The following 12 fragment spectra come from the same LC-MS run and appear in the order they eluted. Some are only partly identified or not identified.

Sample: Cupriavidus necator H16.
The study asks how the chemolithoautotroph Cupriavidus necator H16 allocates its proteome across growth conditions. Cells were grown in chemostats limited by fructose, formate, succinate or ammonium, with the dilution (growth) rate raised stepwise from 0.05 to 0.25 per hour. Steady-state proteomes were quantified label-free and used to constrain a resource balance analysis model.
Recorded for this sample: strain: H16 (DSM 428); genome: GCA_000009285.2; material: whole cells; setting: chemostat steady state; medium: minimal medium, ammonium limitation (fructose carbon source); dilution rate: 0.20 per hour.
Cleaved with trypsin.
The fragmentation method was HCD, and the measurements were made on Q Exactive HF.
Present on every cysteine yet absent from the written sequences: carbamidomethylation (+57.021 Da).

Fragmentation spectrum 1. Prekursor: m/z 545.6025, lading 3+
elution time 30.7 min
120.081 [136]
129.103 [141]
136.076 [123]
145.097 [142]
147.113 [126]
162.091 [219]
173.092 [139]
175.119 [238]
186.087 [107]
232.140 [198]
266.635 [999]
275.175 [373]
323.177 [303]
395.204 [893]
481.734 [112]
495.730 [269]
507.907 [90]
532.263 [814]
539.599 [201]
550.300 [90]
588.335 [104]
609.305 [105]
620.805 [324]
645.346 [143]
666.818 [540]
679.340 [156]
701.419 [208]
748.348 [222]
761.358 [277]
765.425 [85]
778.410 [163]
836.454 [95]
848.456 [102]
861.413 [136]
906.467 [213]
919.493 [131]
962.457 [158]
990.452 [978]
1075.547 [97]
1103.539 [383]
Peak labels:
266.635,y4²⁺
990.452,b8
395.204,y3
532.263,y4
666.818,y11²⁺
1103.539,b9
275.175,a2
620.805,b10²⁺
323.177,y5²⁺
495.730,b8²⁺
175.119,y1
748.348,y12²⁺
539.599,p-H2O³⁺
232.140,y2
962.457,a8
645.346,y5
861.413,b7
136.076,Imm-Y
609.305,y10²⁺
1075.547,a9
Sequences that fit:
#1 (+26)-IYDRETGEIHYGR, probability 80%
#2 anything else, probability 20%

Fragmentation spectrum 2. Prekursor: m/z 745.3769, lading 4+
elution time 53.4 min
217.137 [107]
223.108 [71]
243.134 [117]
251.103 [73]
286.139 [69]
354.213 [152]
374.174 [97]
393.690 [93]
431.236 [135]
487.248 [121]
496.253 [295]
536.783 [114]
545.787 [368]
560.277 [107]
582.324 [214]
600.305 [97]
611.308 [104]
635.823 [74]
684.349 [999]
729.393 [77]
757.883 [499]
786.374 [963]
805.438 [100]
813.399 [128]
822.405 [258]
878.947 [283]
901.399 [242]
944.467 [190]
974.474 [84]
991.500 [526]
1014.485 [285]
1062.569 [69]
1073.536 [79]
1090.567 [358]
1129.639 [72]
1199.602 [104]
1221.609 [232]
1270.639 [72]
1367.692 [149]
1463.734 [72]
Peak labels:
684.349,y13²⁺
786.374,y7
991.500,b8
757.883,y14²⁺
545.787,b9²⁺
1090.567,b9
496.253,b8²⁺
1014.485,y9
878.947,y16²⁺
822.405,y15²⁺
901.399,y8
1221.609,b10
582.324,int PAGKLD
944.467,y17²⁺
354.213,int PAGK
1367.692,y13
431.236,y4
813.399,y15-H2O²⁺
487.248,b8-H2O²⁺
243.134,int LE
536.783,b9-H2O²⁺
560.277,y5
611.308,b10²⁺
1199.602,y11
805.438,b6
374.174,int MLE
600.305,y11²⁺
393.690,y7²⁺
974.474,b8-NH3
1073.536,b9-NH3
635.823,y12²⁺
1270.639,y12
1463.734,b12
1062.569,a9
286.139,int GEV
Sequences that fit:
#1 QFRYPIGEVMLEFPAGKLDPEEGAQR at M+1, probability 99%

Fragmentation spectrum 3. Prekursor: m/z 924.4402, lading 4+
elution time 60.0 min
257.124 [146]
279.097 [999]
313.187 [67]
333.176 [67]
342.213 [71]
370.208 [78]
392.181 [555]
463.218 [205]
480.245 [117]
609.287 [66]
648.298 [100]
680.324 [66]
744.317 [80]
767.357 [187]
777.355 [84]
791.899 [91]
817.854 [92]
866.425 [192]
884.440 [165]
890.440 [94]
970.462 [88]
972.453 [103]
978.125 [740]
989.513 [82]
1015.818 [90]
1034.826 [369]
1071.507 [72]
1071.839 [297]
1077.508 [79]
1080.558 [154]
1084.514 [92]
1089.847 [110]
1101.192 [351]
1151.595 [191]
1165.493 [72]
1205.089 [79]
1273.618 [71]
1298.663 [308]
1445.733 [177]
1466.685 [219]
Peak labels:
279.097,b2
978.125,y26³⁺
392.181,b3
1034.826,y28³⁺
1101.192,y30³⁺
1298.663,y12
1071.839,b29³⁺
1466.685,y26²⁺
463.218,b4
866.425,y8
1151.595,y11
767.357,y7
1445.733,y13
884.440,y16²⁺
1080.558,y10
257.124,int AQG
480.245,y4
648.298,b6
1084.514,y20²⁺
791.899,y14²⁺
1015.818,y27³⁺
970.462,y18²⁺
1077.508,y29³⁺
1205.089,y22²⁺
370.208,int IAQG
1273.618,y23²⁺
333.176,y3
313.187,int IAQ
680.324,y6
609.287,y5
Sequences that fit:
#1 DYIAQGLPCEHLQVEGDGQHFFATIVSAEFEGK at M+2, probability 99%

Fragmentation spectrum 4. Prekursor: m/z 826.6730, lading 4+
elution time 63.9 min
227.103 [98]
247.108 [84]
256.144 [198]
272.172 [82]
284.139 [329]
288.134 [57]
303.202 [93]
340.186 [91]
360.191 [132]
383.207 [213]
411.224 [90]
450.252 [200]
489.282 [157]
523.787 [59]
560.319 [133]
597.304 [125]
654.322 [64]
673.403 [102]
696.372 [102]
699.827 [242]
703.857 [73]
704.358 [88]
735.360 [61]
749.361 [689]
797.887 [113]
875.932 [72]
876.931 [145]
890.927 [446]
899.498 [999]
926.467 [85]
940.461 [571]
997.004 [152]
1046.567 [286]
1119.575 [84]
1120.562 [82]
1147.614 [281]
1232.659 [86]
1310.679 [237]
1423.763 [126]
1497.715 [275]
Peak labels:
899.498,y8
749.361,b13²⁺
940.461,b16²⁺
890.927,b15²⁺
284.139,int PW
1046.567,y9
1147.614,y10
1497.715,b13
699.827,b12²⁺
1310.679,y11
383.207,int VPW
450.252,y8²⁺
256.144,int PW-CO
489.282,y4
997.004,b17²⁺
560.319,y5
1423.763,y12
597.304,int PEIAW
797.887,b14²⁺
673.403,y6
696.372,int PEIAWV
227.103,int PE
303.202,y3
340.186,int PEI
411.224,int PEIA
523.787,y9²⁺
Sequences that fit:
#1 IAGQKPHIDYN(deam)CVPWVIYTFPEIAWVGK at M+1, probability 70%
#2 IAGQ(deam)KPHIDYNCVPWVIYTFPEIAWVGK at M+1, probability 20%

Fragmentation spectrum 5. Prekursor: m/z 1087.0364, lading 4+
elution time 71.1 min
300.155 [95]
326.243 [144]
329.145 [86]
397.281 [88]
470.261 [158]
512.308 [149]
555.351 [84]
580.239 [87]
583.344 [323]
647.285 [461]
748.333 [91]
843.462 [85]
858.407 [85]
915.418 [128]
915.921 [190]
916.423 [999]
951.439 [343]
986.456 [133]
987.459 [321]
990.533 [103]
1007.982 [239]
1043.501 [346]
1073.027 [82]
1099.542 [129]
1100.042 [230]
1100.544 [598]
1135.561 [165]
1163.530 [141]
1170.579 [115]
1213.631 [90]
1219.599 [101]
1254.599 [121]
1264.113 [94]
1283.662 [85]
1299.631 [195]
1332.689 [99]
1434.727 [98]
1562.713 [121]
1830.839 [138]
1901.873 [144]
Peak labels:
1100.544,y18²⁺ M+1
1100.042,y18²⁺
1099.542,y9
1219.599,b11-H2O
1073.027,b18²⁺
Sequences that fit:
#1 FYLGEEAILSNVPTYMCRRPDDLQYVLDHMEELVVK at M+2, probability 50%
#2 anything else, probability 50%

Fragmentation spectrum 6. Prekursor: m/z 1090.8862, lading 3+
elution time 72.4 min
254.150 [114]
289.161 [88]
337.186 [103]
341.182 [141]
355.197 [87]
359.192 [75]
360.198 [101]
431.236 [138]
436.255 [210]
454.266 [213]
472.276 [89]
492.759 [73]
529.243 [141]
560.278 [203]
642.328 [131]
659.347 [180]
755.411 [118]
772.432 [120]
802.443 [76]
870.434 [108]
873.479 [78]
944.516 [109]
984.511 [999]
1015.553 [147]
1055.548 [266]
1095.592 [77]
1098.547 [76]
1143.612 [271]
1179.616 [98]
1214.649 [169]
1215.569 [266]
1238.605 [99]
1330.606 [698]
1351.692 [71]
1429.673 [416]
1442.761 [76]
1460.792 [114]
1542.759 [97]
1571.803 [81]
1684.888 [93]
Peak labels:
984.511,y9
1330.606,y12
1429.673,y13
1215.569,y11
1055.548,y10
454.266,b5-H2O
560.278,y5
659.347,y6
341.182,b4-H2O
529.243,int PCTAV
431.236,y4
642.328,int PCTAVL
772.432,y7
755.411,y7-NH3
254.150,b3-H2O
870.434,y8-NH3
360.198,y3
1542.759,y14
472.276,b5
289.161,y2
1095.592,b11-H2O
359.192,b4
492.759,y9²⁺
Sequences that fit:
#1 ATVSLPCTAVLIDLDGTLVDCAPDIVEAANR at M+1, probability 90%

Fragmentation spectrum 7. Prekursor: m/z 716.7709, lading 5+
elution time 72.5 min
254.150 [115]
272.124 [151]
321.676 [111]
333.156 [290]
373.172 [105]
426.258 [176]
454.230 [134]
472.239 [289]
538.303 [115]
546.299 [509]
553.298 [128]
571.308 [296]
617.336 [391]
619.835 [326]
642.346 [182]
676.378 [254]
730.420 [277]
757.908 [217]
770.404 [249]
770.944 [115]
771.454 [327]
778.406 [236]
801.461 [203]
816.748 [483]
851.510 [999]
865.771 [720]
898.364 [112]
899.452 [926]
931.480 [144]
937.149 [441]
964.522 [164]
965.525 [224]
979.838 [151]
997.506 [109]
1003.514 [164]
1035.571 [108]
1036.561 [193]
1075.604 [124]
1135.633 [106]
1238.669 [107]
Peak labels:
851.510,y8
899.452,y23³⁺
865.771,y22³⁺
816.748,y21³⁺
937.149,y24³⁺
619.835,y11²⁺
571.308,b6
472.239,b5
676.378,y12²⁺
770.404,b8
778.406,y20³⁺
757.908,y13²⁺
642.346,b7
426.258,y8²⁺
1003.514,y26³⁺
979.838,y25³⁺
272.124,int AAE
454.230,b5-H2O
553.298,b6-H2O
1075.604,y10
254.150,b3-H2O
538.303,y10²⁺
1238.669,y11
373.172,int TAAE
Sequences that fit:
#1 VTAAEVAQLTFDAIRDESFYIYSHPQALAPVR at M+1, probability 90%

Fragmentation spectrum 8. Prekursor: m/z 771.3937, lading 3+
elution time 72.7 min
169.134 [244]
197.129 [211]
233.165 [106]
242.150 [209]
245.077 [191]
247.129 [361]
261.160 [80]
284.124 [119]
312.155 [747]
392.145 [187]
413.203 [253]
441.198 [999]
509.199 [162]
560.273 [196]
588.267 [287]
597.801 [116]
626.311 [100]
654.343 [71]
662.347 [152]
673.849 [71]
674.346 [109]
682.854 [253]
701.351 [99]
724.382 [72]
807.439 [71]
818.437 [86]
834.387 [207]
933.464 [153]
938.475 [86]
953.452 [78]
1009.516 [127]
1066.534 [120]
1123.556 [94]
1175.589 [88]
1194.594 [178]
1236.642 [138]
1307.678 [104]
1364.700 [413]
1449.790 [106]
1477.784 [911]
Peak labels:
441.198,int PVDE
1477.784,b14
312.155,b3-NH3
1364.700,b13
247.129,y2
588.267,int PVDEF
682.854,b13²⁺
169.134,int PV-CO
197.129,int PV
242.150,b2
834.387,y7
245.077,int DE
392.145,int DEF
1194.594,b11
1009.516,b9
1066.534,b10
597.801,b11²⁺
674.346,b13-NH3²⁺
1449.790,a14
233.165,int FL-CO
1307.678,b12
701.351,int PVDEFL
938.475,b8
261.160,int FL
654.343,b12²⁺
673.849,b13-H2O²⁺
807.439,b7
Sequences that fit:
#1 LQSLVEHMAGQLGIPVDEFLD at M+1, probability 99%

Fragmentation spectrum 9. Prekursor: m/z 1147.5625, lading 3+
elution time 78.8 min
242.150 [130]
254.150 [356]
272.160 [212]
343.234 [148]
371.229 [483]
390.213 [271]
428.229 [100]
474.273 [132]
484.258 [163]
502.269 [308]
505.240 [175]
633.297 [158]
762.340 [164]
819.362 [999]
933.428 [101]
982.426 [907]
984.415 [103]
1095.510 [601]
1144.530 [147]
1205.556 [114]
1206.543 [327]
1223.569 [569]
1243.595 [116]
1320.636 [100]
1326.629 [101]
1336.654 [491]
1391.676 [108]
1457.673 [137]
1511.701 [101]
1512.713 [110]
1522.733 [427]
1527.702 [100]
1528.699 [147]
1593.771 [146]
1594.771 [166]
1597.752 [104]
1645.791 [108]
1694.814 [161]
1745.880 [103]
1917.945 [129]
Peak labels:
819.362,y7
982.426,y8
1095.510,y9
1223.569,y10
1336.654,y11
371.229,b4
1522.733,y12
254.150,b3-H2O
1206.543,y10-NH3
502.269,b5
390.213,y3
272.160,b3
505.240,y4
1594.771,y13 M+1
762.340,y6
484.258,b5-H2O
1694.814,y14
633.297,y5
343.234,a4
1593.771,y13
474.273,a5
242.150,int LQ
1205.556,y10-H2O
1645.791,b17
428.229,int WLQ
Sequences that fit:
#1 GTIVMPNPASSGTGFLDVTAWLQLYGEQDGWK at M+2, probability 99%

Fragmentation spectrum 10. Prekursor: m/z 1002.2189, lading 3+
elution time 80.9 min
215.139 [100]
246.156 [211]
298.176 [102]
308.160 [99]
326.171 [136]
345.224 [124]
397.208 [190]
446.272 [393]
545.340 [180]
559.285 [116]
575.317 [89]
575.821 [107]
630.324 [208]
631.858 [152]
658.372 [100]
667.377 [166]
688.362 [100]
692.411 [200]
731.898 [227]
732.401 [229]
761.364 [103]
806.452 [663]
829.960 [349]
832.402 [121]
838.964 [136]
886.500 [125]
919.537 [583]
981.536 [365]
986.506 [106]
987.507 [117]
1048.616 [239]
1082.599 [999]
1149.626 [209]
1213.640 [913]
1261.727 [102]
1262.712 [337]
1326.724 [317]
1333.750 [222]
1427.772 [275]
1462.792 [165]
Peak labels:
1082.599,y9
1213.640,y10
806.452,y7
919.537,y8
446.272,y4
981.536,b9
829.960,b16-H2O²⁺
1262.712,b12
1326.724,y11
1427.772,y12
732.401,b14²⁺ M+1
731.898,b14²⁺
1333.750,b13
246.156,y2
1149.626,b11
692.411,y6
545.340,y5
667.377,b13²⁺
1462.792,b14
631.858,b12²⁺
838.964,b16²⁺
886.500,b17-H2O²⁺
345.224,y3
575.821,b11²⁺ M+1
298.176,b3-H2O
215.139,int TI
658.372,b13-H2O²⁺
575.317,b11²⁺
Sequences that fit:
#1 TTITVQSHLPALAELTLMYLNFVTVAR at M+2, probability 99%

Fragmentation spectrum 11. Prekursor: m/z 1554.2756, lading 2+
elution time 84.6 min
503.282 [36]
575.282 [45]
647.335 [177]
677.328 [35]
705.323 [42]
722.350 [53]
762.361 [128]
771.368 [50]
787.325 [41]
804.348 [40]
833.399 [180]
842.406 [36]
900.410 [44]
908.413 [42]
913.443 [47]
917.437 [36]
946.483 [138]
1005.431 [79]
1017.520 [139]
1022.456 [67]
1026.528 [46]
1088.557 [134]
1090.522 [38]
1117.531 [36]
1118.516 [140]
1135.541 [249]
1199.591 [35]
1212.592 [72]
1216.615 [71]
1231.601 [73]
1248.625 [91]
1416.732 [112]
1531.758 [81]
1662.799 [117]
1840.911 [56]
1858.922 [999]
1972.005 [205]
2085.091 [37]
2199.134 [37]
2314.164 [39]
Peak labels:
1858.922,y19
1135.541,b10
1972.005,y20
833.399,y9
647.335,y7
1118.516,b10-NH3
1017.520,y11
946.483,y10
1088.557,y12
762.361,y8
1662.799,y17
1416.732,y15
1248.625,b11
1531.758,y16
1005.431,b9-NH3
1231.601,b11-NH3
1216.615,y13
1022.456,b9
1840.911,y19-H2O
722.350,b6
575.282,b5
705.323,b6-NH3
908.413,b8
2314.164,y23
2199.134,y22
2085.091,y21
503.282,y5
1117.531,b10-H2O
1199.591,y13-NH3
Sequences that fit:
#1 FAIENFADNLLPVMDSLQAALADGSGDIAK at M+1, probability 99%

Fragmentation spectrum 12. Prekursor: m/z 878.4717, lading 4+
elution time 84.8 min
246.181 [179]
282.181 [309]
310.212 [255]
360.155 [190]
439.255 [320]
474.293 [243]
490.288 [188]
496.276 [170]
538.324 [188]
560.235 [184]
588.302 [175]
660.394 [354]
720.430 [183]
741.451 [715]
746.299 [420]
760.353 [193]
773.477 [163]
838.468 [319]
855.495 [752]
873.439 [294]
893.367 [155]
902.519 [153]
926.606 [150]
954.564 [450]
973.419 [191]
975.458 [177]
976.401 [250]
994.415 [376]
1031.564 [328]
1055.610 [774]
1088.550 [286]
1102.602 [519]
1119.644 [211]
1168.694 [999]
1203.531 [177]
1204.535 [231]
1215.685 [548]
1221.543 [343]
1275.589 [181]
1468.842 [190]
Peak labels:
1168.694,y11
1055.610,y10
855.495,y8
741.451,y7
954.564,y9
1221.543,b11
439.255,int PLVE
838.468,y8-NH3
282.181,int PIA
310.212,int PLV
474.293,y4
1204.535,b11-H2O M+1
973.419,b9
360.155,int PFD
1468.842,y14
538.324,int PLVEV
560.235,int PFDAE
246.181,y2
1203.531,b11-H2O
496.276,int PAVLD
Sequences that fit:
#1 NLPFDAEADFTPIAPLVEVSNVLTVNPAVLDVK at M+3, probability 90%